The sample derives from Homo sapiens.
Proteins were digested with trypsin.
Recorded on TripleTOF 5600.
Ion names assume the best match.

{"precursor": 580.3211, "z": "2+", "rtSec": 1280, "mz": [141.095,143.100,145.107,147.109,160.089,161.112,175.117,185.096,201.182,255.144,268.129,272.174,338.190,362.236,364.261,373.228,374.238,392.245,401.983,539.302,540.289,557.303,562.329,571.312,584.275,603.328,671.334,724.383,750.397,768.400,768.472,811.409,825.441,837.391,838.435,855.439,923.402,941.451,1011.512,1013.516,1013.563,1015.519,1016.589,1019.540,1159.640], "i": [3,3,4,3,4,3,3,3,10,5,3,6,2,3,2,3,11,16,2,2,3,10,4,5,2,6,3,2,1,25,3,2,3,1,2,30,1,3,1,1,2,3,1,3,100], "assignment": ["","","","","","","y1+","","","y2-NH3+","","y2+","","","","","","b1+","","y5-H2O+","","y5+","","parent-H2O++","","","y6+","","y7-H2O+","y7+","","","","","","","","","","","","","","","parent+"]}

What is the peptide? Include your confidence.
[iTRAQ8plex]-SPNPSTPR (very high)

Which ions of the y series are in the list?
y1, y2, y5, y6 and y7.

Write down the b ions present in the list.
b1.

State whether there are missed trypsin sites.
Zero missed sites.